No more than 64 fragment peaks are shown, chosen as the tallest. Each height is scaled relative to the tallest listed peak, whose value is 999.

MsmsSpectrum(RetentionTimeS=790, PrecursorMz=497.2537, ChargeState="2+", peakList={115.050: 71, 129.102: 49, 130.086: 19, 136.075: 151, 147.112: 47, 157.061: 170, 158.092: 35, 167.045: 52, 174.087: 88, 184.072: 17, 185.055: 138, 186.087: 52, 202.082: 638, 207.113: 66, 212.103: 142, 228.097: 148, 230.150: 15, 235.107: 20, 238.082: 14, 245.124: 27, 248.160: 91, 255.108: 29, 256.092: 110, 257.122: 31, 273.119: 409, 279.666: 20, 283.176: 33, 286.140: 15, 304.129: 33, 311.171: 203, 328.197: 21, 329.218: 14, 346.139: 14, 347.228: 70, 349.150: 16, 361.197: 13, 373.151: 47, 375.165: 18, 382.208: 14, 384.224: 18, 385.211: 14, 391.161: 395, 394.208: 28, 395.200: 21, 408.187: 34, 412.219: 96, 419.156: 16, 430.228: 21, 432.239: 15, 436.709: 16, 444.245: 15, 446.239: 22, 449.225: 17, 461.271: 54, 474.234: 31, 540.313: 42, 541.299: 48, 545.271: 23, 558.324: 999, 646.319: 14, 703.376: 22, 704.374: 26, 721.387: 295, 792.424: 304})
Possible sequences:
1) SNAYPNVTK | 0.99
Modified residues: none; Elemental formula: C43H68N12O15; Monoisotopic mass: 992.4927 Da; Intensity explained: 77%; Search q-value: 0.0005; Precursor neutral mass: 992.493 Da; Order not fixed by the main ion series: S1-N2
Explained peaks: y1-H2O+ 129.10, y1-NH3+ 130.09, imm(Y) 136.08, y1+ 147.11, int NA-CO 158.09, a2+ 174.09, b2-H2O+ 184.07, b2-NH3+ 185.06, int NA 186.09, b2+ 202.08, int AY-CO 207.11, int PN 212.10, y2-H2O+ 230.15, int AY 235.11, a3+ 245.12, y2+ 248.16, b3-H2O+ 255.11, b3-NH3+ 256.09, b3+ 273.12, y5++ 279.67, int PNV 311.17, y3-H2O+ 329.22, y3+ 347.23, int NAY 349.15, y6++ 361.20, int YPN 375.17, int PNVT 412.22, b4-NH3+ 419.16, y4-NH3+ 444.25, y4+ 461.27, int YPNV 474.23, y5-H2O+ 540.31, y5-NH3+ 541.30, y5+ 558.32, y6-H2O+ 703.38, y6+ 721.39, y7+ 792.42

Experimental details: Conditions of this sample: material: biological traces on historical clothing; extract: SDS-PAGE single band, trypsin digest. The proteins were cleaved with trypsin. The measurements were made on Orbitrap Astral.